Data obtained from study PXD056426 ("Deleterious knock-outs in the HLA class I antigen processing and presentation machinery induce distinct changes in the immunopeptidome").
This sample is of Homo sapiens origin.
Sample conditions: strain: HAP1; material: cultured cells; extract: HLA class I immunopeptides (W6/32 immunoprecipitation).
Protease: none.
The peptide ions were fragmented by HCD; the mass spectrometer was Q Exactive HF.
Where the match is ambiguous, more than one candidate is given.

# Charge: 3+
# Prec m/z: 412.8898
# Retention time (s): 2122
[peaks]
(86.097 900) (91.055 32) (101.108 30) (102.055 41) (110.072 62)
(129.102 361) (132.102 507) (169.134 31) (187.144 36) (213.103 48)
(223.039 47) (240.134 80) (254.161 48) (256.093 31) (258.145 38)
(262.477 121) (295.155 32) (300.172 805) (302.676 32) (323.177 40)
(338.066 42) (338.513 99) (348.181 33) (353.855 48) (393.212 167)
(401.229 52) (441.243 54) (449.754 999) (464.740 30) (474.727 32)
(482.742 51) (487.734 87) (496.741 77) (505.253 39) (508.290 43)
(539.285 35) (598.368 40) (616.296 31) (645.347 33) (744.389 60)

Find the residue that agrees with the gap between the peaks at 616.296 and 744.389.
Spacing 128.093 -> lysine (K), residue mass 128.095.

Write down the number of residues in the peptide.
Residue count: 10.

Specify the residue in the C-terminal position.
That is leucine or isoleucine (L/I).

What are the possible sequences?
KETQEKM(+15.99)TIL - 0.99

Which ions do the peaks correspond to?
86.097	L/I immonium
101.108	a1
102.055	E immonium
132.102	y1
240.134	b2-H2O
258.145	b2
302.676	y5-NH3++
487.734	b8-H2O++
496.741	b8++
616.296	b5
744.389	b6

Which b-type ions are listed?
b2, b5, b6 and b8.

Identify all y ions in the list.
y1.